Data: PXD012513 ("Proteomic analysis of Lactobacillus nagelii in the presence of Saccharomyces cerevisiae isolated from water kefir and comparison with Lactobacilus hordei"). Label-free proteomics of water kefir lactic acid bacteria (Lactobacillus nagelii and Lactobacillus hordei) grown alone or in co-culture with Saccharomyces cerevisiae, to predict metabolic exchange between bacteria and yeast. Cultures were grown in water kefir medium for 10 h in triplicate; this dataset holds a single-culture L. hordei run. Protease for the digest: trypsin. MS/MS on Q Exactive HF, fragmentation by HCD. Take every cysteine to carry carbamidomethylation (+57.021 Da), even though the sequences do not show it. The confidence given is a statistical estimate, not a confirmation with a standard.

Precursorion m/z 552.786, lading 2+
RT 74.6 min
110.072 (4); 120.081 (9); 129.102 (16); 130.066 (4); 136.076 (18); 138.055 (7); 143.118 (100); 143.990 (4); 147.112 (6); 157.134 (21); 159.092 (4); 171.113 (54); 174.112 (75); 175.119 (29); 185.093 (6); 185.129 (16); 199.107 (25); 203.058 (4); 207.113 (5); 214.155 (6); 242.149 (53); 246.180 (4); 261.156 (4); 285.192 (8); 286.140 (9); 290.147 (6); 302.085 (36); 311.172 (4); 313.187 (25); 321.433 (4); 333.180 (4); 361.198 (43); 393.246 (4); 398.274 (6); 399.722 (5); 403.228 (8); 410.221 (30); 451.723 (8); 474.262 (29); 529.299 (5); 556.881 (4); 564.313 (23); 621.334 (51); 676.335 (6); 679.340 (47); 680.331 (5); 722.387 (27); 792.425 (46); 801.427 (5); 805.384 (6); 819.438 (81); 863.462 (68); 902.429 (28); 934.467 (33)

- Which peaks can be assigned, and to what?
  y1 +R at 175.119 | y2 +D at 290.147 | y3 +I at 403.228 | y4 +A at 474.262 | y5 +F at 621.334 | y5++ at 311.172 | y6 +T at 722.387 | y7 +P at 819.438 | y7++ at 410.221 | y8 +D at 934.467 | b2 +GI at 171.113 | b3 +D at 286.140 | y7-H2O at 801.427 | a2 at 143.118 | internal AI-CO at 157.134 | internal AI at 185.129 | internal PT at 199.107 | imm(F) at 120.081

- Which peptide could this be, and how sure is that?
  GIDPTFAIDR
Reliability: confident, 99%

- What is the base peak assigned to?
  mz=143.118; ion=a2; description=the first 2 residues (GI), charge 1+, minus CO